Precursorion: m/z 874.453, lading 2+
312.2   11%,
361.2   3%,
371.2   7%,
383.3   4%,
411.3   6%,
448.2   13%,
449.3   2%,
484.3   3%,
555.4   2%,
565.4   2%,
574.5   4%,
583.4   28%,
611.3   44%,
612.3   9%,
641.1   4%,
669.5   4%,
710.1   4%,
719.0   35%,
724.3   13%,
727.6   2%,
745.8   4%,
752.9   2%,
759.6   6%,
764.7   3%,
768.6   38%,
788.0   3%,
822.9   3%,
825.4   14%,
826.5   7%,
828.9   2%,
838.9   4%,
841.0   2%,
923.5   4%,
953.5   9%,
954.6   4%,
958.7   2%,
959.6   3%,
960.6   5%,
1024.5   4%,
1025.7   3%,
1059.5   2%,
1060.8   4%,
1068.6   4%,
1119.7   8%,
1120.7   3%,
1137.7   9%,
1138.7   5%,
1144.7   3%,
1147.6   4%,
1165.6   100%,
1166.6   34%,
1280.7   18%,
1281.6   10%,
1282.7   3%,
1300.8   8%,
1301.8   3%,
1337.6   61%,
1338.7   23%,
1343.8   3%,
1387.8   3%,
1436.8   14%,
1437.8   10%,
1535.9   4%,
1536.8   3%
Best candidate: LVVVGDPDQTIYSWR (confidence 0.99)
PTMs: none; Molecular formula: C80H122N20O24; Calculated monoisotopic mass: 1746.8941 Da; Explained intensity: 88%; Backbone bonds with an ion: 12 of 14; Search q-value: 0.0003; Measured neutral mass: 1746.891 Da; Order not fixed by the main ion series: L1-V2, W14-R15
Peak annotations:
312.2   11% b3,
361.2   3% y2,
371.2   7% unknown,
383.3   4% a4,
411.3   6% b4,
448.2   13% y3,
449.3   2% y3 isotope,
484.3   3% unknown,
555.4   2% a6,
565.4   2% b6-H2O,
574.5   4% unknown,
583.4   28% b6,
611.3   44% y4,
612.3   9% y4 isotope,
641.1   4% unknown,
669.5   4% y11++,
710.1   4% unknown,
719.0   35% y12++,
724.3   13% y5,
727.6   2% unknown,
745.8   4% unknown,
752.9   2% unknown,
759.6   6% unknown,
764.7   3% unknown,
768.6   38% y13++,
788.0   3% unknown,
822.9   3% unknown,
825.4   14% y6,
826.5   7% y6 isotope,
828.9   2% unknown,
838.9   4% unknown,
841.0   2% unknown,
923.5   4% b9,
953.5   9% y7,
954.6   4% y7 isotope,
958.7   2% unknown,
959.6   3% unknown,
960.6   5% unknown,
1024.5   4% b10,
1025.7   3% b10 isotope,
1059.5   2% unknown,
1060.8   4% unknown,
1068.6   4% y8,
1119.7   8% b11-H2O,
1120.7   3% unknown,
1137.7   9% b11,
1138.7   5% b11 isotope,
1144.7   3% unknown,
1147.6   4% y9-H2O,
1165.6   100% y9,
1166.6   34% y9 isotope,
1280.7   18% y10,
1281.6   10% y10 isotope,
1282.7   3% unknown,
1300.8   8% b12,
1301.8   3% b12 isotope,
1337.6   61% y11,
1338.7   23% y11 isotope,
1343.8   3% unknown,
1387.8   3% b13,
1436.8   14% y12,
1437.8   10% y12 isotope,
1535.9   4% y13,
1536.8   3% y13 isotope

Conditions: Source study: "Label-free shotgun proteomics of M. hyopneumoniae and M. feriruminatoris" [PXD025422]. Species in the dataset: Mesomycoplasma hyopneumoniae 232 and Mycoplasma feriruminatoris. The digest was prepared with trypsin. The instrument was LTQ Orbitrap Velos, and the fragmentation method was CID. Fragment tolerance: 0.5 m/z.